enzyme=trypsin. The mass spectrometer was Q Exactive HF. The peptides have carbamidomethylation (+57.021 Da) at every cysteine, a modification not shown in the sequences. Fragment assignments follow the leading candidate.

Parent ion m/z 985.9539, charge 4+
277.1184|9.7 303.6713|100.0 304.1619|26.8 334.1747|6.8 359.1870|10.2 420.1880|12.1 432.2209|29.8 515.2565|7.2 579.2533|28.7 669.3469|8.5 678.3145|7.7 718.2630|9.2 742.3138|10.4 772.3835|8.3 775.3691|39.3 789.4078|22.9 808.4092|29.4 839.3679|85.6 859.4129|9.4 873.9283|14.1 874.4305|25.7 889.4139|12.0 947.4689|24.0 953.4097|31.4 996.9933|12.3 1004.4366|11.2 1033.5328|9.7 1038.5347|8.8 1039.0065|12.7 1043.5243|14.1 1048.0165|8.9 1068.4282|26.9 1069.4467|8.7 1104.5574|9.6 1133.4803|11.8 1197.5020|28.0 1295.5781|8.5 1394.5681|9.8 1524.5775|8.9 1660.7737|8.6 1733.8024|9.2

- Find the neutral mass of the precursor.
  Subtract 1.00728 from the m/z and multiply the result by 4: 3939.786 Da.

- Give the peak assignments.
  304.1619 [y2] | 432.2209 [y3] | 579.2533 [y4] | 742.3138 [y5] | 839.3679 [y6] | 420.1880 [y6^2] | 953.4097 [y7] | 1068.4282 [y8] | 1197.5020 [y9] | 1004.4366 [y24^3] | 359.1870 [b3] | 772.3835 [b7] | 859.4129 [b8] | 1043.5243 [b10] | 808.4092 [b15^2] | 873.9283 [b16^2] | 947.4689 [b17^2] | 996.9933 [b18^2] | 515.2565 [y4-CH4SO] | 678.3145 [y5-CH4SO] | 775.3691 [y6-CH4SO] | 889.4139 [y7-CH4SO] | 1133.4803 [y9-CH4SO] | 1038.5347 [b19-H2O^2] | 1039.0065 [b19-NH3^2] | 277.1184 [internal-FE] | 874.4305 [b16^2 iso1]

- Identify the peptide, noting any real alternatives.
  TKEVNAESALKEVTDMFVTLFENM(+15.99)EDNPYM(+15.99)QER
Assignment confidence: 0.99